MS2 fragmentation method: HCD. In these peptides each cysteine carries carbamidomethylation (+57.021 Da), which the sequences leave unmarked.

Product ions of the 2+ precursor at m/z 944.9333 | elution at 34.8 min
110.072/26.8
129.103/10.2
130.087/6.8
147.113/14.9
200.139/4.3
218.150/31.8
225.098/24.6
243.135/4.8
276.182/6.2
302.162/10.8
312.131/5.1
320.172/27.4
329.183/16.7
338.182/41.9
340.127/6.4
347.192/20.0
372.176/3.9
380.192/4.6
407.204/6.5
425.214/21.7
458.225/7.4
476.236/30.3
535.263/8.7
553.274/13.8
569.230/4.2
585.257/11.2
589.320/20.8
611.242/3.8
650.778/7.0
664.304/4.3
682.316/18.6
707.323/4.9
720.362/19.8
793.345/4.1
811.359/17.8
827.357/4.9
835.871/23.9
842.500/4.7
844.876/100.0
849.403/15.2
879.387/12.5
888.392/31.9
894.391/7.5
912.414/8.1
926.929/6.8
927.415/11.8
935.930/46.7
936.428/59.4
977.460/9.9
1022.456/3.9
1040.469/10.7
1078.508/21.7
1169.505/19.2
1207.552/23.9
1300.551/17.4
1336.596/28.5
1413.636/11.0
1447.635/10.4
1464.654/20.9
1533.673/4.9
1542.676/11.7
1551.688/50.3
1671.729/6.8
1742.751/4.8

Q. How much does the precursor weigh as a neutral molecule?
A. 1887.852 Da. Working: subtract the proton mass 1.00728 from the m/z, then multiply by 2.

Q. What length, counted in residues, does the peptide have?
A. Residues: 16.

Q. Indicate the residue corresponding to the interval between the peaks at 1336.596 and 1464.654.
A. The spacing of 128.058 matches glutamine (Q), whose residue mass is 128.059.

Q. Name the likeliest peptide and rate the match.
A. ISHSQEETQEMLEEAK - very high, 99%

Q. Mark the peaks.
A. imm(H) 110.072; y1-H2O 129.103; y1-NH3 130.087; y1 147.113; y2-H2O 200.139; y2 218.150; internal SH 225.098; internal LE 243.135; internal SHS 312.131; b3-H2O 320.172; y3-H2O 329.183; b3 338.182; y3 347.192; internal LEE 372.176; b4-H2O 407.204; b4 425.214; y4-H2O 458.225; y4 476.236; b5-H2O 535.263; b5 553.274; b10²⁺ 585.257; y5 589.320; b11²⁺ 650.778; b6-H2O 664.304; b6 682.316; b12²⁺ 707.323; y6 720.362; b7-H2O 793.345; b7 811.359; b14-H2O²⁺ 827.357; y14-H2O²⁺ 835.871; y14²⁺ 844.876; y7 849.403; y15-H2O²⁺ 879.387; y15²⁺ 888.392; b8-H2O 894.391; b8 912.414; precursor-H2O²⁺ 935.930; precursor-NH3²⁺ 936.428; y8 977.460; b9-H2O 1022.456; b9 1040.469; y9 1078.508; b10 1169.505; y10 1207.552; b11 1300.551; y11 1336.596; b12 1413.636; y12-NH3 1447.635; y12 1464.654; y13-H2O 1533.673; b13 1542.676; y13 1551.688; b14 1671.729; b15 1742.751

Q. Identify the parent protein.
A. Prefoldin subunit 4 (PFDN4, Q9NQP4), residues 76 to 91.

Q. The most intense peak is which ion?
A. m/z 844.876 is y14²⁺: the last 14 residues (HSQEETQEMLEEAK), charge 2+.

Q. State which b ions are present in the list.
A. b3, b4, b5, b6, b7, b8, b9, b10, b11, b12, b13, b14 and b15.